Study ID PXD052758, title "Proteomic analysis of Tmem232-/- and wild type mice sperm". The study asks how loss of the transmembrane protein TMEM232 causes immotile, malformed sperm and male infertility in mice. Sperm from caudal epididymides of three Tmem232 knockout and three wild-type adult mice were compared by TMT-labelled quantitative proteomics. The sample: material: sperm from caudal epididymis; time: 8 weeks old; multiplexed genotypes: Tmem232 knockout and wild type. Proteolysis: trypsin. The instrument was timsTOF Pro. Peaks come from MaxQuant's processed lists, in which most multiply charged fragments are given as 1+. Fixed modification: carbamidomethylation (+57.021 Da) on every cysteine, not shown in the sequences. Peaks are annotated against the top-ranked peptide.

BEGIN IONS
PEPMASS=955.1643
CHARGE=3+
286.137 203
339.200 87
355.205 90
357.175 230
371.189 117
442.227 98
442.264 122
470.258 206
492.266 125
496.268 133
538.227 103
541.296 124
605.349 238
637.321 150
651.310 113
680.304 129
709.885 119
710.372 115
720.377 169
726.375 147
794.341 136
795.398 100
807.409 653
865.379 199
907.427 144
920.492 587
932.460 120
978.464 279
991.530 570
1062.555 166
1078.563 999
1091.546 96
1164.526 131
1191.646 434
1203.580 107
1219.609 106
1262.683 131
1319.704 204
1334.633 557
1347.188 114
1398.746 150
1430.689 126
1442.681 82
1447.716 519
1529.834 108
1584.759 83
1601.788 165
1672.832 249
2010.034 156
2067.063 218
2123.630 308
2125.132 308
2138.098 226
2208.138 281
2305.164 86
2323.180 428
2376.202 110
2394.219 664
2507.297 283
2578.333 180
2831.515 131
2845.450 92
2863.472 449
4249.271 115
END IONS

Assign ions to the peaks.
355.205 -> y3 | 492.266 -> y4 | 605.349 -> y5 | 720.377 -> y6 | 807.409 -> y7 | 920.492 -> y8 | 991.530 -> y9 | 496.268 -> y9 2+ | 1078.563 -> y10 | 1191.646 -> y11 | 1262.683 -> y12 | 1319.704 -> y13 | 1529.834 -> y15 | 2010.034 -> y19 | 2067.063 -> y20 | 2138.098 -> y21 | 2323.180 -> y23 | 2394.219 -> y24 | 2507.297 -> y25 | 2578.333 -> y26 | 1347.188 -> y27 2+ | 286.137 -> b3 | 357.175 -> b4 | 470.258 -> b5 | 541.296 -> b6 | 726.375 -> b8 | 1219.609 -> b13 | 1334.633 -> b14 | 1447.716 -> b15 | 1601.788 -> b17 | 1672.832 -> b18 | 1398.746 -> y14-H2O | 2305.164 -> y23-H2O | 2376.202 -> y24-H2O | 637.321 -> b7-H2O | 1430.689 -> b15-NH3 | 1584.759 -> b17-NH3 | 442.264 -> a5 | 2863.472 -> precursor | 339.200 -> internal LPGA | 371.189 -> internal ADAL

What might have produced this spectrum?
- VADALANAAGHLDDLPGALSALSDLHAHK - almost certain